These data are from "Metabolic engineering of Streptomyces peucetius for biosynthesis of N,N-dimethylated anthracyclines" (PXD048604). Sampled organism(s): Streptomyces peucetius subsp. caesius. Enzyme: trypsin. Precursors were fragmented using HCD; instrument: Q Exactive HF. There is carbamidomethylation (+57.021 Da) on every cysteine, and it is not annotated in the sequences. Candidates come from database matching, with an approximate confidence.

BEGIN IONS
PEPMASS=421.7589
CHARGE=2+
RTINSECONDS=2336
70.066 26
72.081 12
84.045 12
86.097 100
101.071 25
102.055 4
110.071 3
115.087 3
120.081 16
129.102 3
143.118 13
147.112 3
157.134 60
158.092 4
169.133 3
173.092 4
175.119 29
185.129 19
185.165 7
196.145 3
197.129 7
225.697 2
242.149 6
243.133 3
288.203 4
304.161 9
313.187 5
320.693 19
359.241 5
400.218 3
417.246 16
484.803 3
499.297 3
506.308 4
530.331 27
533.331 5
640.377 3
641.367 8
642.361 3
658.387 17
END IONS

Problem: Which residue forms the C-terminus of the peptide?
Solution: R = arginine.

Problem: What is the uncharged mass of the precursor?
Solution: In daltons, 841.503, from (m/z − 1.00728) × 2.

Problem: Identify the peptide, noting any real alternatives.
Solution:
* ALQLLER (very strong, 99%)

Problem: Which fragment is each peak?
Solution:
- 175.119: y1
- 304.161: y2
- 417.246: y3
- 530.331: y4
- 658.387: y5
- 185.129: b2
- 313.187: b3
- 158.092: y1-NH3
- 400.218: y3-NH3
- 640.377: y5-H2O
- 641.367: y5-NH3
- 320.693: y5-H2O^2+
- 157.134: a2
- 242.149: internal LQ
- 243.133: internal LE
- 84.045: immonium E-H2O
- 86.097: immonium L/I
- 101.071: immonium Q
- 102.055: immonium E

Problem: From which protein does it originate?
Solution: ATP-binding cassette domain-containing protein (OGH68_23205, A0ABY6IB39), residues 116 to 122.

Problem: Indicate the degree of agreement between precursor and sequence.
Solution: Error in ppm: +1.3 (calculated m/z 421.7584).

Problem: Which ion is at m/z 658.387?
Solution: The peak at m/z 658.387 is the ion y5, which here means the last 5 residues (QLLER), charge 1+.